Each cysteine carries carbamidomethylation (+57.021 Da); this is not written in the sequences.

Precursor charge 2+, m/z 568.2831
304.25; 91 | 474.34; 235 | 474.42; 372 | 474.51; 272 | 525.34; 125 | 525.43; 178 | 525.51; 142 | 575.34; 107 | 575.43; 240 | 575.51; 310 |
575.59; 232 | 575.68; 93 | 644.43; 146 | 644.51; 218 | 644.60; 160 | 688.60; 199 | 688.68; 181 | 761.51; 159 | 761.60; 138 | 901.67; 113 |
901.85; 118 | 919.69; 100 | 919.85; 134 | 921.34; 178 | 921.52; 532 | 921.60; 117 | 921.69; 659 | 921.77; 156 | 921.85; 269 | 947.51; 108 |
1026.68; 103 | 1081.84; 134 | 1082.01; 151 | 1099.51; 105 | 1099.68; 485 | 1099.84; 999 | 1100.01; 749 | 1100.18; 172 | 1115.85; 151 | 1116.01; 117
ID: ESSGSLTGLER
How sure: 0.85
Lower-ranked matches: another sequence or form (confidence 0.15)
Modifications: none; Elemental formula: C45H78N14O20; Theoretical neutral mass: 1134.5517 Da; Error: -0.0 ppm; Bonds covered: 4 of 10; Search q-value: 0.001; Precursor neutral mass: 1134.552 Da; Residues the ladder does not order: E1-S2, S3-S5, G8-R11
Peak identities:
304.25	b(3) or y(2)
474.42	y(4)
575.51	y(5)
644.51	b(7)-18
688.60	y(6)
901.67	y(9)-18
919.85	y(9)

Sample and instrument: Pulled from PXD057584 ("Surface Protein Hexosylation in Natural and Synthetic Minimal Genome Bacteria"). Organisms in this study: Mycoplasmoides genitalium G37 and Mycoplasma mycoides subsp. capri str. GM12. Sample details: strain: JCVI-Syn3A; material: membrane-enriched cell fraction; genotype: synthetic minimal genome; medium: SP4 medium with 3 mg/mL maltose; time: stationary phase; extract: trypsin/Lys-C digest, C18 cleanup. Proteolysis: trypsin. Note that the instrument was LTQ Orbitrap Velos Pro. Fragments were measured at unit resolution, so match them within 0.5 m/z.